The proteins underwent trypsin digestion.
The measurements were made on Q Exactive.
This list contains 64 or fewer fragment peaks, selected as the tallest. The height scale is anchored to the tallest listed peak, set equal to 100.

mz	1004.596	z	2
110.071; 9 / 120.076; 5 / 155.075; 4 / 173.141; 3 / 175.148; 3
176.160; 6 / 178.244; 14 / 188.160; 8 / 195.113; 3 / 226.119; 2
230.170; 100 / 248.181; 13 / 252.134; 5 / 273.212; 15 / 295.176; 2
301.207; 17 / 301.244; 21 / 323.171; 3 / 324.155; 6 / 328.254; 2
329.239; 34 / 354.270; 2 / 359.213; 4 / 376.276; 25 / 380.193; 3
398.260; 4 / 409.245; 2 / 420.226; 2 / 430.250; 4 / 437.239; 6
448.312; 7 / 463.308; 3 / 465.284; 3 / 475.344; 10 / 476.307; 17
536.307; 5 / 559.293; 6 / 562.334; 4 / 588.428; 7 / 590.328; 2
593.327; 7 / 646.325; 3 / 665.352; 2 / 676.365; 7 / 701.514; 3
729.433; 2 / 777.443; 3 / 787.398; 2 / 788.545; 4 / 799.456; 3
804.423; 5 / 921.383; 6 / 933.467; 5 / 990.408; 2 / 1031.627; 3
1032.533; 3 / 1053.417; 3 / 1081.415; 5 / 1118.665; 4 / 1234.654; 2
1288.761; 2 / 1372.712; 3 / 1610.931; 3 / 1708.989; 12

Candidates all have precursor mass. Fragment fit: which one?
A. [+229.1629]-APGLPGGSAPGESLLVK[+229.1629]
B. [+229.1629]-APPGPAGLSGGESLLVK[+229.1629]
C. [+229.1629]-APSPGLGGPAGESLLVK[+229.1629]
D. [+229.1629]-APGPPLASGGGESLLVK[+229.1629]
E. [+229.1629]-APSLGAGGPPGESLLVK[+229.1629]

It's B: [+229.1629]-APPGPAGLSGGESLLVK[+229.1629].

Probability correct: 99%
Ions assigned:
226.119 → GPA internal
230.170 → intact tag
252.134 → PPG internal
273.212 → a1
301.207 → b1
323.171 → PGPA internal
376.276 → y1
380.193 → PGPAG internal
398.260 → b2
420.226 → PPGPA internal
475.344 → y2
588.428 → y3
701.514 → y4
777.443 → b7
788.545 → y5
1031.627 → y8
1118.665 → y9
1288.761 → y11
1610.931 → y15